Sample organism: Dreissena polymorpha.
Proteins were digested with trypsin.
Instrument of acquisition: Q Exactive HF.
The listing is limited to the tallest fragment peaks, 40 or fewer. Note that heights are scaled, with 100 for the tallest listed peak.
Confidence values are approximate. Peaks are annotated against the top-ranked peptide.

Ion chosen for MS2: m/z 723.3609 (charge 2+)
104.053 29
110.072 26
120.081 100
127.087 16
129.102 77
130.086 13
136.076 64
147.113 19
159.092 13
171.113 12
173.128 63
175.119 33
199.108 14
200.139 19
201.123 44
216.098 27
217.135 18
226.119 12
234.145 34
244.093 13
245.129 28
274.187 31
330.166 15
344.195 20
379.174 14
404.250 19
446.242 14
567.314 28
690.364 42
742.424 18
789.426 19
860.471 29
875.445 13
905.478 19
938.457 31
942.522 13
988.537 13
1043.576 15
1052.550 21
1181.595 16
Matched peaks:
175.12,y1
379.17,y3
201.12,b2
330.17,b3
742.42,y7-CH4SO
905.48,y8-CH4SO
1052.55,y9-CH4SO
1181.60,y10-CH4SO
173.13,a2
104.05,immonium M
120.08,immonium F
136.08,immonium Y
Peptide call: SLEFYTNVLGM(ox)R, 85%; or other, 15%
Modified residues: oxidation on M11
Formula: C64H100N16O20S
Precursor error: +3.6 ppm
Cleavages seen: 4 of 11
Protein match: lactoylglutathione lyase (DPMN_102025, A0A9D4RA83)
Position in protein: 40-51
Order not fixed by the main ion series: S1-L2, F4-L9, G10-M11